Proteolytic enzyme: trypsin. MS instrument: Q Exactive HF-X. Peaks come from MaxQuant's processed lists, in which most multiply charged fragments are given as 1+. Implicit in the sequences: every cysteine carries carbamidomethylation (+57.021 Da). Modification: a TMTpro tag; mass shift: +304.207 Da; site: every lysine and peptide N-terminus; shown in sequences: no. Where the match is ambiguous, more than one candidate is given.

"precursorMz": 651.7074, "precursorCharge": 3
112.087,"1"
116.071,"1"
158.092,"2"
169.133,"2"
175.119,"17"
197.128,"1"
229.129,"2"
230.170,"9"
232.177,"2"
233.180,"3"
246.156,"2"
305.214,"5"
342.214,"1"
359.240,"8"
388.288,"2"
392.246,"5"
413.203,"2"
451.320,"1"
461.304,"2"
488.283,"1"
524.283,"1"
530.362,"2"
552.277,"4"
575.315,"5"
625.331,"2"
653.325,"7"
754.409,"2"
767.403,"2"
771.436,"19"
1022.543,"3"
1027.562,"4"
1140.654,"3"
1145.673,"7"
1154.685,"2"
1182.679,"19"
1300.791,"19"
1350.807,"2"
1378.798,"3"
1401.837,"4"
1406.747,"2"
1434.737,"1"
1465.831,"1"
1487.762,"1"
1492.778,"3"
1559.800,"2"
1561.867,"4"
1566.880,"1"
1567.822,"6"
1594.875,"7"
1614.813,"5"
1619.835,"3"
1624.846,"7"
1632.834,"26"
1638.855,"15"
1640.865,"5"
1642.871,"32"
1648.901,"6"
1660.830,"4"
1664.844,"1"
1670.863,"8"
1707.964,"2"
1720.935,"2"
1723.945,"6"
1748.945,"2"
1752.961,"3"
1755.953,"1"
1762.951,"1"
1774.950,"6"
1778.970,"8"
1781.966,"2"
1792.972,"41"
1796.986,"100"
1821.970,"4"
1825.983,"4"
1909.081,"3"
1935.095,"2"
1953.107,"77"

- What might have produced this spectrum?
  - SCTPKPVSELAR - 99%

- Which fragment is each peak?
  y1	175.119
y2	246.156
y3	359.240
y4	488.283
y5	575.315
y7	771.436
y9	1300.791
y10	1401.837
y11	1561.867
b1	392.246
b2	552.277
b3	653.325
b5	1182.679
b7	1378.798
b8	1465.831
b9	1594.875
b10	1707.964
y1-NH3	158.092
y2-NH3	229.129
y3-NH3	342.214
y7-NH3	754.409
a2	524.283
a3	625.331
a5	1154.685
a7	1350.807
a9	1566.880
precursor	1953.107
internal PVSE	413.203
Imm-R-NH3	112.087
cleaved tag	305.214

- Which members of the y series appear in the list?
  y1, y2, y3, y4, y5, y7, y9, y10 and y11.

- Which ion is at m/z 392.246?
  The identity of the m/z 392.246 peak is b1: the first residue (S), charge 1+.

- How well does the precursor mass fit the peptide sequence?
  Theoretical m/z 651.7076; mass error -0.3 ppm.

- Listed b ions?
  b1, b2, b3, b5, b7, b8, b9 and b10.